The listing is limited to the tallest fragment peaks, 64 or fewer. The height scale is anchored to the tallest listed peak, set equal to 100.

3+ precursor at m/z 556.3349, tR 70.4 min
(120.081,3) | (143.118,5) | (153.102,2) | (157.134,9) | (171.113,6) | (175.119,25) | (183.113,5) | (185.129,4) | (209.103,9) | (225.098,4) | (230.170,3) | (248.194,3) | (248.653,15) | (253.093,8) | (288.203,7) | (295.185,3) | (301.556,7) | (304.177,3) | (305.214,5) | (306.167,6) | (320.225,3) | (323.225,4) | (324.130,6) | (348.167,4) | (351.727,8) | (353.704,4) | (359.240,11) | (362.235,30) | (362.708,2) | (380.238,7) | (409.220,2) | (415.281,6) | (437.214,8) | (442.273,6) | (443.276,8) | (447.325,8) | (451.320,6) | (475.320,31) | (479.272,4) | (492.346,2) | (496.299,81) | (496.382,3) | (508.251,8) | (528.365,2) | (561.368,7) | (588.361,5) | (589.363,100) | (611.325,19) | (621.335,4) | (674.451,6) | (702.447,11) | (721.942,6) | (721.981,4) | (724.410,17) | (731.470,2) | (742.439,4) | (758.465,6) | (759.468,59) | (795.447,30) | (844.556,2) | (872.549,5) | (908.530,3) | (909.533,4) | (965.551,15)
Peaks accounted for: {"175.119": "y1", "288.203": "y2", "359.240": "y3", "496.299": "y4", "248.653": "y4^2", "611.325": "y5", "306.167": "y5^2", "724.410": "y6", "362.708": "y6^2", "795.447": "y7", "908.530": "y8", "965.551": "y9", "362.235": "b1", "475.320": "b2", "589.363": "b3", "702.447": "b4", "759.468": "b5", "872.549": "b6", "479.272": "y4-17", "353.704": "y6-18^2", "742.439": "b5-17", "447.325": "a2", "561.368": "a3", "674.451": "a4", "731.470": "a5", "844.556": "a6", "143.118": "internal LG-28", "157.134": "internal LA-28", "171.113": "internal LG", "185.129": "internal LA", "209.103": "internal HA", "225.098": "internal DH-28", "253.093": "internal DH", "324.130": "internal DHA", "437.214": "internal ALDH", "305.214": "cleaved tag"}
Best match: [+304.2071]-GLNLGLALDHALR
Match confidence: high, 99%
Error: -1.3 ppm
Share of listed intensity explained: 82%
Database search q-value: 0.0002

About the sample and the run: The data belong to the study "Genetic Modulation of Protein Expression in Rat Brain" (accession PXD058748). Sampled organism(s): Rattus norvegicus. The sample: material: whole brain. Cleavage enzyme: trypsin. Spectra were acquired by HCD fragmentation; the instrument was Orbitrap Fusion.